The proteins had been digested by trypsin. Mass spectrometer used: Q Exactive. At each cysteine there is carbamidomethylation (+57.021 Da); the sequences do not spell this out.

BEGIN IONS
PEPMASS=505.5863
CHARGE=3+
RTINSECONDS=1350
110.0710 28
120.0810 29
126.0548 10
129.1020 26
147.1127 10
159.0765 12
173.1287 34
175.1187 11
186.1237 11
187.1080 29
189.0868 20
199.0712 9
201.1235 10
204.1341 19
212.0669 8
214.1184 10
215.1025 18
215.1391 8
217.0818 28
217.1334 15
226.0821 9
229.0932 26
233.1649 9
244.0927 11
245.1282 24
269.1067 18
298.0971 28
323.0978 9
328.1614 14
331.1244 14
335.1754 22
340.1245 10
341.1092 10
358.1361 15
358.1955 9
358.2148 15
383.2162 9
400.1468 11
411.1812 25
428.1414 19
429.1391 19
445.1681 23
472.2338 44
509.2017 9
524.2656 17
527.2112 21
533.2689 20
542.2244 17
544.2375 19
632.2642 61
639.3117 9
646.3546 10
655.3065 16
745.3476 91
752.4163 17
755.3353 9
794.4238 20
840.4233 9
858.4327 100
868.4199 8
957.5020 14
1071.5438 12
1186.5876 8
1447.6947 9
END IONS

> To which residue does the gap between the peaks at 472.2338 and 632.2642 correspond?
The spacing comes out at 160.0304. That corresponds to cysteine (C) with carbamidomethylation, residue mass 160.0306.

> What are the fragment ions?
{"147.11": "y1 +K", "204.13": "y2 +G", "335.18": "y3 +M", "472.23": "y4 +H", "632.26": "y5 +C", "745.35": "y6 +I", "858.43": "y7 +I", "957.50": "y8 +V", "1071.54": "y9 +N", "201.12": "b2 +IS", "129.10": "y1-H2O", "186.12": "y2-H2O", "187.11": "y2-NH3", "639.31": "b6-H2O", "173.13": "a2", "328.16": "NNV internal", "331.12": "SEN internal", "340.12": "ENN-H2O internal", "358.14": "ENN internal", "411.18": "ICH internal", "429.14": "CHM internal", "445.17": "SENN internal", "524.27": "IICH internal", "542.22": "ICHM internal", "110.07": "imm. H"}

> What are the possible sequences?
ISENNVIICHMGK
Conf.: 99%